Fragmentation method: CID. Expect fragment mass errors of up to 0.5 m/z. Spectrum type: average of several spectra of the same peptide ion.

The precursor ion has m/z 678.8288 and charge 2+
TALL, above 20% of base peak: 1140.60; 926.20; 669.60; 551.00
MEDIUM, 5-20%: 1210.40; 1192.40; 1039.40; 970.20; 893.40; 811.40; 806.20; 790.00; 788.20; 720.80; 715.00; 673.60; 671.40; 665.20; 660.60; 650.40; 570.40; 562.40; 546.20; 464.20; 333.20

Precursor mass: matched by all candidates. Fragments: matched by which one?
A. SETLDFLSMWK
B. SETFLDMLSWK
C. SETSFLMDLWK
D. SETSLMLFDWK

Answer A: SETLDFLSMWK.

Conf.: 0.99
Peaks accounted for:
  333.20 y2
  464.20 y3
  551.00 y4
  811.40 y6
  926.20 y7
  1039.40 y8
  1140.60 y9
  546.20 b5
  806.20 b7
  893.40 b8
  1210.40 b10
  788.20 b7-18
  1192.40 b10-18
  665.20 a6
  669.60 p-18^2